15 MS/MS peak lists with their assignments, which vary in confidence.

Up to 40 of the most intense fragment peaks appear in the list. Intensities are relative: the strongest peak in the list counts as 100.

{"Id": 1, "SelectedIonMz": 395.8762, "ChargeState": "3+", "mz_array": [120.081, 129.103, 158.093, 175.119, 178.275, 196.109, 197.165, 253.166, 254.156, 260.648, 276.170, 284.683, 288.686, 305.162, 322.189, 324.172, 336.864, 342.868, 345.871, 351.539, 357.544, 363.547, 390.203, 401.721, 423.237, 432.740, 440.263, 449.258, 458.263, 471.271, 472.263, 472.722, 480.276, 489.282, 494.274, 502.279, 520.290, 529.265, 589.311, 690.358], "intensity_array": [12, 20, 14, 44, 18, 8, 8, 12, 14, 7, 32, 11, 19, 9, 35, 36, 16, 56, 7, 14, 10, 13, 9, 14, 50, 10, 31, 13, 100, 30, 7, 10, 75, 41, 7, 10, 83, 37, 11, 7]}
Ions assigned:
175.119,y1 +R
322.189,y2 +F
423.237,y3 +T
520.290,y4 +P
260.648,y4++
472.722,y7++ +RTS[+79.9663]
529.265,y8++ +I
158.093,y1-NH3
305.162,y2-NH3
502.279,y4-H2O
589.311,y5-H3PO4
690.358,y6-H3PO4
480.276,y8-H3PO4++
284.683,b5-H3PO4++
390.203,parent-NH3+++
120.081,immonium F
ID: KIRTS[+79.9663]PTFR (confidence 95%); KIRT[+79.9663]SPTFR (confidence 5%)
The peaks do not settle the modification site.
Stretches of unproven order: R3-S5

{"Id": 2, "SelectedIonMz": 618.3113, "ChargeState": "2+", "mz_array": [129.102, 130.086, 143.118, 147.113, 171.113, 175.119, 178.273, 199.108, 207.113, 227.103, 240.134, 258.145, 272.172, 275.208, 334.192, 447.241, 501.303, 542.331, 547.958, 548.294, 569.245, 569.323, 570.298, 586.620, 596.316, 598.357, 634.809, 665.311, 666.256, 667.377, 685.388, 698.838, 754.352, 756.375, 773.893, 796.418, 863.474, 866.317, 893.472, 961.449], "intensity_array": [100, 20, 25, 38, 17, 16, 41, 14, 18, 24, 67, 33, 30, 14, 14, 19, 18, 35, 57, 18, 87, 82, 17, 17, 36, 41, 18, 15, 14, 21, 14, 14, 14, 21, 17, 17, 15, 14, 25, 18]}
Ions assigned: no assignments
ID: no reliable match

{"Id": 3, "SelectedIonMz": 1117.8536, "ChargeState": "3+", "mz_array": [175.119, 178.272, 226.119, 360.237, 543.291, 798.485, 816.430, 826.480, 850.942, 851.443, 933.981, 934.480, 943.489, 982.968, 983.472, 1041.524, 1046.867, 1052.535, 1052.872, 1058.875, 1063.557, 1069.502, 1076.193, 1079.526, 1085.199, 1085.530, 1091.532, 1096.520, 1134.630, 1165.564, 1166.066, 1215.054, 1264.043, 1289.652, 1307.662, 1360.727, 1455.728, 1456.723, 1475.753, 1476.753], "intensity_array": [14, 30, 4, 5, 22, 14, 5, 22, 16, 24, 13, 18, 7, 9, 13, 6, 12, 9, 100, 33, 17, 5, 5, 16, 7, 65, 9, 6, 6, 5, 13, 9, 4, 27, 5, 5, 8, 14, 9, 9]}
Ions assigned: no assignments
ID: not identified

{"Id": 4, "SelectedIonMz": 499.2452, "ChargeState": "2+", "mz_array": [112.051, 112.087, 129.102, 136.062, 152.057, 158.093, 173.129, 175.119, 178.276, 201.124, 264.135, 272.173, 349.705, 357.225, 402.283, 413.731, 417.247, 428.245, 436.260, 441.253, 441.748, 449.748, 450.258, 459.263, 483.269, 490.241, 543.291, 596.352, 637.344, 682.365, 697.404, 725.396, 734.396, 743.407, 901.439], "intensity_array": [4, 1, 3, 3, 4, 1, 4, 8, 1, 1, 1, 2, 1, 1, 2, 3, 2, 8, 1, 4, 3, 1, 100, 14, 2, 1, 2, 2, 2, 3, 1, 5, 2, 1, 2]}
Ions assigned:
175.119,y1 +R
272.173,y2 +P
357.225,b3 +RIS
158.093,y1-NH3
543.291,y5-H3PO4
743.407,y7-H3PO4
441.253,b4-NH3
725.396,b7-H3PO4
450.258,parent-H3PO4++
490.241,parent-H2O++
173.129,int. IS-CO
201.124,int. IS
112.087,immonium R-NH3
ID: RISTTS[+79.9663]PR (confidence 70%); RISTT[+79.9663]SPR (confidence 15%); RIST[+79.9663]TSPR (confidence 10%)
The peaks do not settle the modification site.

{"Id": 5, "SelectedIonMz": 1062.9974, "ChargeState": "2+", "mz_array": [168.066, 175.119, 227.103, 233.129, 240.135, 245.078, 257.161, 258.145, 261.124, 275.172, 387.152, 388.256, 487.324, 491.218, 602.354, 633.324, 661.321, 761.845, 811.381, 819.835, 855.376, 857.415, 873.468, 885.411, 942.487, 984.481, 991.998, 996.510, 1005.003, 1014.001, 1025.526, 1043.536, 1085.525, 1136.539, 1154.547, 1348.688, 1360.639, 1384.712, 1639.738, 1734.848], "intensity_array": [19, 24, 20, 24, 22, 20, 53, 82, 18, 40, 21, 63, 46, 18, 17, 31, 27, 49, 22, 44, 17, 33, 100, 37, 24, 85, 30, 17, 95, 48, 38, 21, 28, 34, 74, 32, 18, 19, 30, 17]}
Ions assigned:
275.172,y2 +QK
388.256,y3 +I
487.324,y4 +V
602.354,y5 +D
873.468,y8 +PSS
261.124,b2 +YP
491.218,b4 +TE
661.321,b6 +GI
885.411,b8 +SH
984.481,b9 +V
1085.525,b10 +T
819.835,b15++
257.161,y2-H2O
258.145,y2-NH3
942.487,y9-H3PO4
1043.536,y10-H3PO4
1154.547,b11-H3PO4
233.129,a2
633.324,a6
857.415,a8
1014.001,parent-H3PO4++
387.152,int. PSSD
ID: YPTEGISHVTS[+79.9663]PSSDVIQK (confidence 98%)
Stretches of unproven order: Y1-P2, T3-E4, G5-I6, S7-H8, P12-S14, Q18-K19

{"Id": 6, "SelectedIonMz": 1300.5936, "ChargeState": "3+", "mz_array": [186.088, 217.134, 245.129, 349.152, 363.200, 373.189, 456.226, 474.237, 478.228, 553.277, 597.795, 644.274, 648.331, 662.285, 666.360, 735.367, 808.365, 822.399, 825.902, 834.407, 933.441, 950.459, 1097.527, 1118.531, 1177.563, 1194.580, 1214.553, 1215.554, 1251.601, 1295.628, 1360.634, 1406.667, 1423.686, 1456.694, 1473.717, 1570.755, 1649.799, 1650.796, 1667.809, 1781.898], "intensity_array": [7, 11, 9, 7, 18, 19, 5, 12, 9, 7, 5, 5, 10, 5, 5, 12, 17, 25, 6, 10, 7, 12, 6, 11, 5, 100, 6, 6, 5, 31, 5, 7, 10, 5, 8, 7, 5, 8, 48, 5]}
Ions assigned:
363.200,y3 +TSR
478.228,y4 +D
648.331,y6 +GL
735.367,y7 +S
822.399,y8 +S
950.459,y9 +Q
1097.527,y10 +F
1194.580,y11 +P
597.795,y11++
1295.628,y12 +T
1423.686,y13 +Q
1570.755,y14 +F
1667.809,y15 +P
834.407,y15++
186.088,b2 +GQ
349.152,b3 +Y
1177.563,y11-NH3
1406.667,y13-NH3
1649.799,y15-H2O
1650.796,y15-NH3
825.902,y15-NH3++
808.365,b8-H3PO4
1118.531,b11-H3PO4
1360.634,b13-H3PO4
1473.717,b14-H3PO4
217.134,int. PF-CO
245.129,int. PF
373.189,int. PFQ
456.226,int. NVNQ
474.237,int. PFQT
553.277,int. PNVNQ
666.360,int. PNVNQI
ID: GQYYGGS[+79.9663]LPNVNQIGSGTMDLPFQTPFQSSGLDTSR (confidence 90%)
Stretches of unproven order: G1-Q2, Y4-L21, G31-L32, T34-R36

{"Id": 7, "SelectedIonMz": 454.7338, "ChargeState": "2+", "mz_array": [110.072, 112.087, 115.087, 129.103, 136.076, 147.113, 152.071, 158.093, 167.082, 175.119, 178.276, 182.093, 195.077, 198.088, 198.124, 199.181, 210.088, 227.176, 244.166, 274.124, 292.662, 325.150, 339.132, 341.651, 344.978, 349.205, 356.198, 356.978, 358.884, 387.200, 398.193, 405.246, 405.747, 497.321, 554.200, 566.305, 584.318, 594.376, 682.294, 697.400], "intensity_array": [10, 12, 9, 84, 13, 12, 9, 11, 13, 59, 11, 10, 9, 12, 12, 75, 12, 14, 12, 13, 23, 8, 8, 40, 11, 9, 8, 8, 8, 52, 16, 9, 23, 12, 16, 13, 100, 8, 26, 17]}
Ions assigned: no assignments
ID: no confident match

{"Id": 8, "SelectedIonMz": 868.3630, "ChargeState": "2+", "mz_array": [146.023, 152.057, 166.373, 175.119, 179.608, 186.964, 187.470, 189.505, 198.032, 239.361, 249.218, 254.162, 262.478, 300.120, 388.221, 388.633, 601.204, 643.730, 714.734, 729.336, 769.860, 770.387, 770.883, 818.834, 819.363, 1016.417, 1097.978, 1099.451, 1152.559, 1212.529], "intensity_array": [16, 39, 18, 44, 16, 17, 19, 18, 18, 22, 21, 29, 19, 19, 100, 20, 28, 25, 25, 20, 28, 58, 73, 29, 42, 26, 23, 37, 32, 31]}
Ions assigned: no assignments
ID: unidentified

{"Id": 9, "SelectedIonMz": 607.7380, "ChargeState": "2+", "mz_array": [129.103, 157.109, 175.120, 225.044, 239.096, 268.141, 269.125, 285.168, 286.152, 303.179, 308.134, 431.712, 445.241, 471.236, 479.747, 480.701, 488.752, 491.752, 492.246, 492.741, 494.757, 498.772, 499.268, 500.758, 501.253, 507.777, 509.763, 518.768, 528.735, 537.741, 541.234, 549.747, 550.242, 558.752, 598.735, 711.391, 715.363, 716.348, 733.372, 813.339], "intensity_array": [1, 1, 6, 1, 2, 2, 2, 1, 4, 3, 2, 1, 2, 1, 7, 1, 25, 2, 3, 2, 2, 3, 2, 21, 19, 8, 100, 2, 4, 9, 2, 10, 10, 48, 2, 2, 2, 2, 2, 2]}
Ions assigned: no assignments
ID: not identified

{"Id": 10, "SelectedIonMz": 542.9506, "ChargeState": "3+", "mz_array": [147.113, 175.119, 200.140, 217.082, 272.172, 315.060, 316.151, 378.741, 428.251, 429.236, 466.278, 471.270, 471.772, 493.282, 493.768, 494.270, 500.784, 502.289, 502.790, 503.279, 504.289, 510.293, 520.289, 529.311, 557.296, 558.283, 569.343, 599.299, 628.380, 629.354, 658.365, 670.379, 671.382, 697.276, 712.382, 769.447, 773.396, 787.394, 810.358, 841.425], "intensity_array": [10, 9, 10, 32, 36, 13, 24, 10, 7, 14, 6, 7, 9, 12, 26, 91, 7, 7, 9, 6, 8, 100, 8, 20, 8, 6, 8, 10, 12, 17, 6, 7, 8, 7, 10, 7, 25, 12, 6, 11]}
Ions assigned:
175.119,y1 +R
272.172,y2 +P
529.311,y4 +KE
628.380,y5 +V
378.741,y6++ +K
658.365,b6-H3PO4
773.396,b7-H3PO4
500.784,b9-H3PO4++
629.354,b11-H3PO4++
510.293,parent-H3PO4+++
ID: RSVVS[+79.9663]FDKVKEPR (confidence 55%); RS[+79.9663]VVSFDKVKEPR (confidence 40%)
The peaks do not settle the modification site.

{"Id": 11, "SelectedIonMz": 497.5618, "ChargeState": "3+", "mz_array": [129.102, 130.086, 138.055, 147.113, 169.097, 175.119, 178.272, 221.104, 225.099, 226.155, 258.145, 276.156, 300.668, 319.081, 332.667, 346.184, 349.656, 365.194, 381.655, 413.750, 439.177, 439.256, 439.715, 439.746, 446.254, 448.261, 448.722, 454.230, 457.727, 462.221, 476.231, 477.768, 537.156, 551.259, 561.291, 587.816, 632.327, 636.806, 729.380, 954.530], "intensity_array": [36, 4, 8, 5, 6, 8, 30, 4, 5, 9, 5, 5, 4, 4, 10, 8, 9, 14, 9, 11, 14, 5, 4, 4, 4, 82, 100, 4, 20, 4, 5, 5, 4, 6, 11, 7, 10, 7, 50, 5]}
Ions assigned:
147.113,y1 +K
276.156,y2 +E
462.221,y4 +GE
561.291,y5 +V
632.327,y6 +A
729.380,y7 +P
365.194,y7++
954.530,y9 +PK
477.768,y9++
636.806,y11++ +HT[+79.9663]
537.156,b4
381.655,b6++ +PK
129.102,y1-H2O
130.086,y1-NH3
258.145,y2-H2O
587.816,y11-H3PO4++
439.177,b4-H3PO4
332.667,b6-H3PO4++
476.231,parent-CH4SO+++
454.230,int. PAVGE
ID: AM[+15.9949]HT[+79.9663]PKPAVGEEK (confidence 99%)
Stretches of unproven order: A1-M2, H3-T4, P5-K6, G10-E11

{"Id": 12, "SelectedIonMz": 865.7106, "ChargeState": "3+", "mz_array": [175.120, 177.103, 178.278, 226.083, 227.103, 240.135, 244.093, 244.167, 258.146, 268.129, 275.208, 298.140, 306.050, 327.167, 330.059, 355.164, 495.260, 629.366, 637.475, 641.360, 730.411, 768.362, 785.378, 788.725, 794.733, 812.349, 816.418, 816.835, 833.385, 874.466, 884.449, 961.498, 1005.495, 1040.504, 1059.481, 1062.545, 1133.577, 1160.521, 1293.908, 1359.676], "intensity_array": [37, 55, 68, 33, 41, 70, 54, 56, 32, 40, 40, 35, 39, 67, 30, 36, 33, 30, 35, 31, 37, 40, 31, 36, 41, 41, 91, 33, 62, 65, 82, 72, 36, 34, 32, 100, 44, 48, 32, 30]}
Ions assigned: no assignments
ID: no peptide assigned

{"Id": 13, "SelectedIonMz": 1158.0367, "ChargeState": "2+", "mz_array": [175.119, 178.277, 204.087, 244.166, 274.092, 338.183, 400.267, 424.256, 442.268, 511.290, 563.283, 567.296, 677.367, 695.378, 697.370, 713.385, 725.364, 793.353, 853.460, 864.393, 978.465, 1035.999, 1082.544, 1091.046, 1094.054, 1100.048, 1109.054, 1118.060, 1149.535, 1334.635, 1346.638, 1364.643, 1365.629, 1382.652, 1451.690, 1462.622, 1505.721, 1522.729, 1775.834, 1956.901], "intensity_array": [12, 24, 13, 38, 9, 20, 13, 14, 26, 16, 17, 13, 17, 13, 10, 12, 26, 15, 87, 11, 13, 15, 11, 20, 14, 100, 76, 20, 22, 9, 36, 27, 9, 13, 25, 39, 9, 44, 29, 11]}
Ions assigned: no assignments
ID: no reliable match

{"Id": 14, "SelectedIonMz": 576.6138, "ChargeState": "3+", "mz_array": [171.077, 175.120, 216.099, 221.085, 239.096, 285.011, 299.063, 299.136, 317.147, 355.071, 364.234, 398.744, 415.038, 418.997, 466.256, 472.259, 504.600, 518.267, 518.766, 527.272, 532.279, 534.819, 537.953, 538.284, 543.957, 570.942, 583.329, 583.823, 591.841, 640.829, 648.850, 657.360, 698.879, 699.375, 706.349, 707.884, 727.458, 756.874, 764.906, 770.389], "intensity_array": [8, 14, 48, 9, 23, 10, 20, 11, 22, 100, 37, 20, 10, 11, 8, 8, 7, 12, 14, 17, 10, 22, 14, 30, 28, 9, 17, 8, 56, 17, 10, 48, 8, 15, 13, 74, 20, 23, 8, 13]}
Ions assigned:
175.120,y1 +R
727.458,y6
364.234,y6++
640.829,y11++
706.349,y12++ +M
756.874,y13++ +T
216.099,b2 +TN
317.147,b3 +T
398.744,y7-H3PO4++
534.819,y10-H3PO4++
591.841,y11-H3PO4++
657.360,y12-H3PO4++
707.884,y13-H3PO4++
764.906,y14-H3PO4++
299.136,b3-H2O
543.957,parent-H3PO4+++
570.942,parent-NH3+++
ID: TNTMNGSKS[+79.9663]PVISRR (confidence 95%); TNTMNGS[+79.9663]KSPVISRR (confidence 5%)
The peaks do not settle the modification site.
Stretches of unproven order: T1-N2, N5-S9, P10-R14

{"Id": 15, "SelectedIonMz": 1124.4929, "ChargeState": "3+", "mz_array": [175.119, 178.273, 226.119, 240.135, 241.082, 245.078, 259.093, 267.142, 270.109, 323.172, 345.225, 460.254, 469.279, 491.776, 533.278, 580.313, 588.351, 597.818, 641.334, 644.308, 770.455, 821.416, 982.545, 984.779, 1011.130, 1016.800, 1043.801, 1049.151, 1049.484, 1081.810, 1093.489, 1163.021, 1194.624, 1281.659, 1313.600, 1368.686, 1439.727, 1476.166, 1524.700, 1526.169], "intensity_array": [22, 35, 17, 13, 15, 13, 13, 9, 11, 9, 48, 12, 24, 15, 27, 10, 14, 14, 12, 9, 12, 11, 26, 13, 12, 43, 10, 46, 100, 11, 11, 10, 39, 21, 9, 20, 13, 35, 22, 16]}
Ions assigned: no assignments
ID: no peptide assigned

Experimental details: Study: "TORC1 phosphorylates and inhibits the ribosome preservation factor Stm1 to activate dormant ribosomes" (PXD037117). Organisms in this study: Saccharomyces cerevisiae and Homo sapiens. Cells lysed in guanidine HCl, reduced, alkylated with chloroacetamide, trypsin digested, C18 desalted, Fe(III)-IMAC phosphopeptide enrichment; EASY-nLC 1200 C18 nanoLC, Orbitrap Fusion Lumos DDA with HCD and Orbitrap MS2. The measurements were made on Orbitrap Fusion Lumos.